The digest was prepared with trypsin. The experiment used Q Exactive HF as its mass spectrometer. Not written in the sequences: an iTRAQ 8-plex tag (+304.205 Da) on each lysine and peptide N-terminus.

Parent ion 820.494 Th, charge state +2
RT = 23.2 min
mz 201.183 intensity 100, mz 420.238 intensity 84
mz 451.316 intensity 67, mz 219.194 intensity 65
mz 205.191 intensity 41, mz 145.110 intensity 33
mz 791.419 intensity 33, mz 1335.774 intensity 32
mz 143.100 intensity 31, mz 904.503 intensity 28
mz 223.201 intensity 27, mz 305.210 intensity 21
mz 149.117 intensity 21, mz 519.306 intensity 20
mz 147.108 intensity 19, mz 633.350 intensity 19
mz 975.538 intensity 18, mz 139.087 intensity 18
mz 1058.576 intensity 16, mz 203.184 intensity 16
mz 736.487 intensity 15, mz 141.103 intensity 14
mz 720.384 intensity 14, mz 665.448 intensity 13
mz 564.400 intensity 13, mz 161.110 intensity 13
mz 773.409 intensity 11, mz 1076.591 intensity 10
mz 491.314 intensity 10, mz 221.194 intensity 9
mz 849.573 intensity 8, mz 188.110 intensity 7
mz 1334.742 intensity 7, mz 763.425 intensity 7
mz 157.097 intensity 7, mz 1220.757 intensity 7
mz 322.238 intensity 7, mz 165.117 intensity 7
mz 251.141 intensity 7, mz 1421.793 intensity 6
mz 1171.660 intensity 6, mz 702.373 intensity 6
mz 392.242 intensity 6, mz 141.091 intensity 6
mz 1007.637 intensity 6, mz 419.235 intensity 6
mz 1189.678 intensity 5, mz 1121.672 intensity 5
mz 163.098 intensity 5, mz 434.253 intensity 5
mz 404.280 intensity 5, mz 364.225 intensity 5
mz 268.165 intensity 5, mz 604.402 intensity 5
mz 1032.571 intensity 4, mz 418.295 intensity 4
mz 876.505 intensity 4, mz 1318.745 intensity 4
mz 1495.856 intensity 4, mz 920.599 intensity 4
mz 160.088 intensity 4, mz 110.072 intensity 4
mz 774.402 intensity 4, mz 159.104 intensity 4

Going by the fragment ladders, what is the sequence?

The neutral mass calculated from the precursor m/z 820.494 and charge 2+ is 1638.973 Da.

y-ion ladder, read starting at the C-terminus, from H2O plus a proton (19.018):
y1 451.316: +432.298 = K(+304.21)
y2 564.400: +113.084 = L/I
y3 665.448: +101.048 = T
y4 736.487: +71.039 = A
y5 849.573: +113.086 = L/I
y6 920.599: +71.026 = A
y7 1007.637: +87.038 = S
y8 1121.672: +114.035 = N
y9 1220.757: +99.085 = V
Step from the final y ion to the whole peptide (MH+): 419.22 = D with the terminal +304.21

b-ion series, N-terminus onward, starting at 1.007 (a proton):
b1 420.238: +419.231 = D with the terminal +304.21
b2 519.306: +99.068 = V
b3 633.350: +114.044 = N
b4 720.384: +87.034 = S
b5 791.419: +71.035 = A
b6 904.503: +113.084 = L/I
b7 975.538: +71.035 = A
b8 1076.591: +101.053 = T
b9 1189.678: +113.087 = L/I
From the end of the b ladder to the whole peptide (MH+, less water): 432.29 = K(+304.21)

DVNSAIATIK, calculated mass 1638.977 Da, is the peptide that was matched. These steps cannot tell L from I.

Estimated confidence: 99%
Peak labels: [(305.210, "cleaved tag"), (392.242, "a1"), (420.238, "b1"), (451.316, "y1"), (491.314, "a2"), (519.306, "b2"), (564.400, "y2"), (633.350, "b3"), (665.448, "y3"), (702.373, "b4-H2O"), (720.384, "b4"), (736.487, "y4"), (763.425, "a5"), (773.409, "b5-H2O"), (774.402, "b5-NH3"), (791.419, "b5"), (849.573, "y5"), (876.505, "a6"), (904.503, "b6"), (920.599, "y6"), (975.538, "b7"), (1007.637, "y7"), (1058.576, "b8-H2O"), (1076.591, "b8"), (1121.672, "y8"), (1171.660, "b9-H2O"), (1189.678, "b9"), (1220.757, "y9")]